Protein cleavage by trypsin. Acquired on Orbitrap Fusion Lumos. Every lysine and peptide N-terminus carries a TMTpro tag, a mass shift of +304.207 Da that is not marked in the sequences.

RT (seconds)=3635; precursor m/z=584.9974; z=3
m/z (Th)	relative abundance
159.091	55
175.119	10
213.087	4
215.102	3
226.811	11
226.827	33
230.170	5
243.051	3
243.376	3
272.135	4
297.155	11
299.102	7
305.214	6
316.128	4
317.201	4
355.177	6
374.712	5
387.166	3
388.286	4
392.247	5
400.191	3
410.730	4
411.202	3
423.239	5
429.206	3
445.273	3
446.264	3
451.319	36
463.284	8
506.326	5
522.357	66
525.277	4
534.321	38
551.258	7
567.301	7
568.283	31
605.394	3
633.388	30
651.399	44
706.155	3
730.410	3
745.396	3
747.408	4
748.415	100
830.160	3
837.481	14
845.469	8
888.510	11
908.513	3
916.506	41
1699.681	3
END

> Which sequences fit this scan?
SAAVDPAWEAK
Posterior probability: 0.99
Other contenders: none

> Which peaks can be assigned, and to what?
159.09 W immonium, 213.09 internal-DP, 215.10 internal-VD, 305.21 tag ion, 316.13 internal-WE, 317.20 y3-H2O^2+, 355.18 internal-PAW, 387.17 internal-AWE, 392.25 b1, 410.73 y4-NH3^2+, 445.27 b2-H2O, 451.32 y1, 463.28 b2, 506.33 a3, 522.36 y2, 534.32 b3, 605.39 a4, 633.39 b4, 651.40 y3, 730.41 b5-H2O, 748.42 b5, 837.48 y4, 845.47 b6, 888.51 a7, 908.51 y5, 916.51 b7

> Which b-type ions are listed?
b1, b2, b3, b4, b5, b6 and b7.